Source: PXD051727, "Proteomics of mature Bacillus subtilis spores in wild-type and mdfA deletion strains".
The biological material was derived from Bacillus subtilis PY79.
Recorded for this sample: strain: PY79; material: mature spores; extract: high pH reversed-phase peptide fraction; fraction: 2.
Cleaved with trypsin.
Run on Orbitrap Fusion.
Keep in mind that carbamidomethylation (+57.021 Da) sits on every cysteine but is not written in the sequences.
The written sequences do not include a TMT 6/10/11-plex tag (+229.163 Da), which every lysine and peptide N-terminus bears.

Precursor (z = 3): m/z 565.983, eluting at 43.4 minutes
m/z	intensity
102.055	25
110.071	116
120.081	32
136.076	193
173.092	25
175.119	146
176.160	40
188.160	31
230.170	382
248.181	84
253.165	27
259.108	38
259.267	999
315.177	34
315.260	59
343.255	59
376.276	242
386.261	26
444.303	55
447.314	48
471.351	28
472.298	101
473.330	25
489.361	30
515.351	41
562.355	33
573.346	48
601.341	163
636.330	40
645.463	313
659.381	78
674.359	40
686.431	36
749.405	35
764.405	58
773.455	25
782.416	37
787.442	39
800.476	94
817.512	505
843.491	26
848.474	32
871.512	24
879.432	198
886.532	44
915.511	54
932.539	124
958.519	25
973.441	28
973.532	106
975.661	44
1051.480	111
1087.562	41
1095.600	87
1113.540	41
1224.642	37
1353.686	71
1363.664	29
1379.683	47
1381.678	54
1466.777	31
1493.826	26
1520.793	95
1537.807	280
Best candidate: LEEYN(+0.98)GN(+0.98)LKR (prob. 0.99)
Modified residues: deamidation on N5 and deamidation on N7
Calculated monoisotopic mass: 1694.9245 Da
Bond coverage: 7 of 9
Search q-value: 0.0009
Organism: Bacillus subtilis
Order taken from the database: G6-N7, L8-K9
Ion assignments:
y5 817.512
tag ion 230.170
y3 645.463
b5 879.432
imm(Y) 136.076
b3 601.341
y1 175.119
y6 932.539
b7 1051.480
b2 472.298
y7 1095.600
y9 1353.686
a1 315.260
b1 343.255
b4 764.405
a2 444.303
y6-NH3 915.511
a3 573.346
y2-NH3 515.351
y8 1224.642
parent 2+ 848.474
LK internal 471.351
imm(E) 102.055